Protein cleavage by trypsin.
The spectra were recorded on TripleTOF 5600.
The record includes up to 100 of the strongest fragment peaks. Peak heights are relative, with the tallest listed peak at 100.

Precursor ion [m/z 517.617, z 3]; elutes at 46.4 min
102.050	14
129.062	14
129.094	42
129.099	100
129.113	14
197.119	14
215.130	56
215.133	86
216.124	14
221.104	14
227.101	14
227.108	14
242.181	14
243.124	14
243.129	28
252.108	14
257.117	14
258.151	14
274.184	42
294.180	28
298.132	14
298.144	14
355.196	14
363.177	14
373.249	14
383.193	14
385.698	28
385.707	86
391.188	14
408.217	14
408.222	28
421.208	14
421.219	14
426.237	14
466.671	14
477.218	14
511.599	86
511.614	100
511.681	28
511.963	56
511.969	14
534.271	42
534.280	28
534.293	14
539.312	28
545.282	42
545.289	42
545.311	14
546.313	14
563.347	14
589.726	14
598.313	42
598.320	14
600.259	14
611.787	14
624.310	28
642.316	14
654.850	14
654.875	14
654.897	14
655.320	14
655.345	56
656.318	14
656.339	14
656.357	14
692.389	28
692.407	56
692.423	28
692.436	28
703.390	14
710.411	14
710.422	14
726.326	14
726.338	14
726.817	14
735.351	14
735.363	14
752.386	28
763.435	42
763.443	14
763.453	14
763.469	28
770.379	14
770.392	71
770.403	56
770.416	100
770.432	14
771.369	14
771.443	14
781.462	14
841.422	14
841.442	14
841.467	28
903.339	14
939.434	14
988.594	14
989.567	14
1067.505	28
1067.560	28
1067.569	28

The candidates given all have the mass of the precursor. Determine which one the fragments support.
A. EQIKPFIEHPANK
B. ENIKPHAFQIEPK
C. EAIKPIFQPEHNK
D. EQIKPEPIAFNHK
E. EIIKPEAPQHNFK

Candidate E. b and y ions matched in the spectrum: 1 for A, 0 for B, 2 for C, 1 for D and 11 for E.

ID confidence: almost certain, 99%
Peak annotations: y2 = 294.180, y3 = 408.222, y4 = 545.282, y6 = 770.392, y6 2+ = 385.698, y7 = 841.422, y7 2+ = 421.219, y9 2+ = 534.271, y10 2+ = 598.313, y11 2+ = 654.850, b6 = 710.411, y5-NH3 = 656.318, b5-H2O = 563.347, b6-H2O = 692.389, b7-H2O = 763.435, p-H2O 3+ = 511.614, internal KPE = 355.196, internal PQH = 363.177, internal KPEA = 426.237, internal PQHN = 477.218